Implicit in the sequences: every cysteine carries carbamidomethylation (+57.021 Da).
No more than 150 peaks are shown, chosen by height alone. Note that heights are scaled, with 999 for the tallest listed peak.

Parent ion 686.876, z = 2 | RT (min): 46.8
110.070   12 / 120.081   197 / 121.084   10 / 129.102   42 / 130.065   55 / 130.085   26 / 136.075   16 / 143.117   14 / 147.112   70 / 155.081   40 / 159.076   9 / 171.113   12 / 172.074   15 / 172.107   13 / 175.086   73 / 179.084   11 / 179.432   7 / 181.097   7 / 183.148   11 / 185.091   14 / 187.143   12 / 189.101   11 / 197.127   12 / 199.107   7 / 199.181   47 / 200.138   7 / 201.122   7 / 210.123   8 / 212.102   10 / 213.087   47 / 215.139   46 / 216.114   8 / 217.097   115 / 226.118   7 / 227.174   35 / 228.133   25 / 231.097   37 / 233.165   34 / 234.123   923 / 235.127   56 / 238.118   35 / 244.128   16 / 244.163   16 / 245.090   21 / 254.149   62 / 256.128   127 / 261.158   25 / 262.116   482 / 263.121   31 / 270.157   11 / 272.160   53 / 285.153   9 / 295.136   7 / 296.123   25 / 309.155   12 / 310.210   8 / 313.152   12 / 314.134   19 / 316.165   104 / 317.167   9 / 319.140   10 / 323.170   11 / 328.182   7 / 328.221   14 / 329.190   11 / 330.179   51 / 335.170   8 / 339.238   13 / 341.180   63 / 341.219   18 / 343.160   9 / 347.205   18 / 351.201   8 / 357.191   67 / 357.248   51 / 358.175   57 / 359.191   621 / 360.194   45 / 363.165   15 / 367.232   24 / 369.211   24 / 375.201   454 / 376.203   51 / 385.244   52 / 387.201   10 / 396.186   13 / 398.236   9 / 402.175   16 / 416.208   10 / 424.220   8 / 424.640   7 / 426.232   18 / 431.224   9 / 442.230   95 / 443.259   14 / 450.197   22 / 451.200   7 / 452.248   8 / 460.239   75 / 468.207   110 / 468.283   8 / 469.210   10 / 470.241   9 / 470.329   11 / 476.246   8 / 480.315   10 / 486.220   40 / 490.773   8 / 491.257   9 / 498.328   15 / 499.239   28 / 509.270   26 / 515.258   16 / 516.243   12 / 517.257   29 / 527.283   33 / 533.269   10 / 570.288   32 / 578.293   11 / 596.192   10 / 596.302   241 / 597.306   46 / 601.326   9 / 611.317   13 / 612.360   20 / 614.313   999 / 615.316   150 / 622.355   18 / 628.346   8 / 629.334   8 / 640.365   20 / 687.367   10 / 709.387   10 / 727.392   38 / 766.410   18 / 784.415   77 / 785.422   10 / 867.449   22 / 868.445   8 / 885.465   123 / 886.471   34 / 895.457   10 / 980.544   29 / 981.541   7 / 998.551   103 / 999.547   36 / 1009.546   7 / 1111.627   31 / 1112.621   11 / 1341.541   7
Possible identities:
  NFILTGIPGTPDK (confidence 99%)
PTMs: none
Cleavages seen: 10 of 12
Order taken from the database: N1-F2, P11-D12
Peak annotations:
- F immonium, 120.081
- F immonium M+1, 121.084
- y1-H2O+, 129.102
- y1-NH3+, 130.085
- int(GI-CO), 143.117
- y1+, 147.112
- int(PG), 155.081
- int(TG), 159.076
- int(GI), 171.113
- int(TP-H2O), 181.097
- int(PD-CO), 185.091
- int(LT-CO), 187.143
- int(LT-H2O), 197.127
- int(TP), 199.107
- int(IL-CO), 199.181
- int(PD), 213.087
- int(LT), 215.139
- int(IL), 227.174
- int(FI-CO), 233.165
- a2+, 234.123
- a2+ M+1, 235.127
- int(PGT-H2O), 238.118
- y2-H2O+, 244.128
- b2-NH3+, 245.090
- int(LTG-H2O), 254.149
- int(PGT), 256.128
- int(FI), 261.158
- b2+, 262.116
- b2+ M+1, 263.121
- int(LTG), 272.160
- int(TPD-H2O), 296.123
- int(ILT-H2O), 310.210
- int(TPD), 314.134
- int(ILT), 328.221
- y3-H2O+, 341.180
- a3+, 347.205
- b3-H2O+, 357.191
- b3-NH3+, 358.175
- y3+, 359.191
- y3+ M+1, 360.194
- int(TGIP), 369.211
- b3+, 375.201
- b3+ M+1, 376.203
- int(ILTG), 385.244
- y4-H2O+, 442.230
- y4+, 460.239
- int(PGTPD), 468.207
- int(PGTPD) M+1, 469.210
- y10-H2O++, 490.773
- y5+, 517.257
- y6-H2O+, 596.302
- y6-H2O+ M+1, 597.306
- y6+, 614.313
- y6+ M+1, 615.316
- b6-H2O+, 628.346
- b6-NH3+, 629.334
- y7-H2O+, 709.387
- y7+, 727.392
- y8-H2O+, 766.410
- y8+, 784.415
- y8+ M+1, 785.422
- y9-H2O+, 867.449
- y9-H2O+ M+1, 868.445
- y9+, 885.465
- y9+ M+1, 886.471
- y10-H2O+, 980.544
- y10-H2O+ M+1, 981.541
- y10+, 998.551
- y10+ M+1, 999.547

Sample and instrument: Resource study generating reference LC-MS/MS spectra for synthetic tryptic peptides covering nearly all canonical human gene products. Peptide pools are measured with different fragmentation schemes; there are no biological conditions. The sample: run type: standard. Fragmentation was carried out by HCD. Source: synthetic peptides.